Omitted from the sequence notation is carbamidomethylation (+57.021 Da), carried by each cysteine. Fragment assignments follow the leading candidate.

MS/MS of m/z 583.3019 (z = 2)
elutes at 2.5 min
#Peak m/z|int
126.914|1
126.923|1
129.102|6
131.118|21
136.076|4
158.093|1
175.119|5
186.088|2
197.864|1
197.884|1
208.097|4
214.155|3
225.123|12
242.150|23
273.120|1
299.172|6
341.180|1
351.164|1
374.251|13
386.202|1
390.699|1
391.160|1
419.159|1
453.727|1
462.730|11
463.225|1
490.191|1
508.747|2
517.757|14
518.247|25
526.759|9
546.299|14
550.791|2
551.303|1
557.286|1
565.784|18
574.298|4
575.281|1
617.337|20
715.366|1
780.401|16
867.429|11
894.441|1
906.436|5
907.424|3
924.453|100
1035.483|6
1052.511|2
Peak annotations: 136.08 Y immonium; 158.09 y1-17; 175.12 y1; 186.09 int QG; 214.16 a2; 225.12 b2-17; 242.15 b2; 273.12 int QGS; 299.17 b3; 374.25 y3; 386.20 b4; 390.70 y7(2+); 453.73 y9-18(2+); 462.73 y9(2+); 517.76 y10-18(2+); 518.25 y10-17(2+); 526.76 y10(2+); 546.30 y5; 574.30 prec-18(2+); 617.34 y6; 780.40 y7; 867.43 y8; 906.44 y9-18; 907.42 y9-17; 924.45 y9; 1035.48 y10-17; 1052.51 y10
Plausible peptides: {"LQGSYAGDKAR": "secure, 99%"}
Mods: none
Chemical formula: C49H80N16O17
Monoisotopic mass: 1164.5887 Da
Measured neutral mass: 1164.589 Da
Residues the ladder does not order: G7-D8, K9-A10

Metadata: Digest: trypsin. Precursors were fragmented using HCD.